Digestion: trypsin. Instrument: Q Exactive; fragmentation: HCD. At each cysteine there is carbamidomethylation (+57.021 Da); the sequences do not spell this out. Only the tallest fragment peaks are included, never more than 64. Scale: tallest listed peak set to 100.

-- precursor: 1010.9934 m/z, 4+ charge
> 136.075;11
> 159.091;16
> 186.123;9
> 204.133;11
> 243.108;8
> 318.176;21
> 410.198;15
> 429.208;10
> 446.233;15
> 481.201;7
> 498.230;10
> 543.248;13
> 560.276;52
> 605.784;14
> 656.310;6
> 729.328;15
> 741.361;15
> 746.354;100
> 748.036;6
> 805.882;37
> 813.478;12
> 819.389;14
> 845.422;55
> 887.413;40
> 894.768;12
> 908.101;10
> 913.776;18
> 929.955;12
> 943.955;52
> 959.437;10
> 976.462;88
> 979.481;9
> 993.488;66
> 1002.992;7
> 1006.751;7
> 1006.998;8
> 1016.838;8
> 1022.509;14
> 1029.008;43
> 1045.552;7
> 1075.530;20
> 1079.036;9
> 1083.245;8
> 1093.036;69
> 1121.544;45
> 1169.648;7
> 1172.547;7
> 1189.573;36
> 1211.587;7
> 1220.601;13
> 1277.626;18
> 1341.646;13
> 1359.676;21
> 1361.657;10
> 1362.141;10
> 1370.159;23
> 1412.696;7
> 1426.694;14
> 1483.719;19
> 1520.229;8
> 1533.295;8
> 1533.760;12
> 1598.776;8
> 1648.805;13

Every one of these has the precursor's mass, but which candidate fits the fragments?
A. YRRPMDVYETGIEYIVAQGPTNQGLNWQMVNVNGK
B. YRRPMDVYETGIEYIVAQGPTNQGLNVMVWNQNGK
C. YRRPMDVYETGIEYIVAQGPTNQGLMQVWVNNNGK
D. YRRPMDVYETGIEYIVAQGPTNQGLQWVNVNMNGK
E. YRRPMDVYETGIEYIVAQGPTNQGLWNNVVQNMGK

YRRPMDVYETGIEYIVAQGPTNQGLNVMVWNQNGK (B). Matching the b and y ions to the spectrum gives 26 for A, 33 for B, 24 for C, 24 for D and 23 for E.

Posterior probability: 99%
Assignments:
746.354,y6+
976.462,y8+
1093.036,b18++
993.488,b16++
845.422,y7+
560.276,y5+
943.955,b15++
1121.544,b19++
1029.008,b17++
887.413,b14++
805.882,b13++
1189.573,y10+
1370.159,b24++
1359.676,y12+
318.176,y3+
1075.530,y9+
1483.719,b26++
913.776,b24+++
1277.626,b22++
159.091,Imm-W
410.198,b6++
741.361,b12++
446.233,y4+
729.328,y6-NH3+
819.389,b6+
605.784,b9++
1022.509,b27+++
1426.694,b25++
543.248,y5-NH3+
1220.601,b21++
1341.646,b23++
894.768,b23+++
204.133,y2+
136.075,Imm-Y
429.208,y4-NH3+
959.437,y8-NH3+
498.230,internal PTNQG
186.123,y2-H2O+
1598.776,b28++
243.108,internal NQ
1172.547,y10-NH3+
1211.587,b21-H2O++
656.310,b10++
748.036,b19+++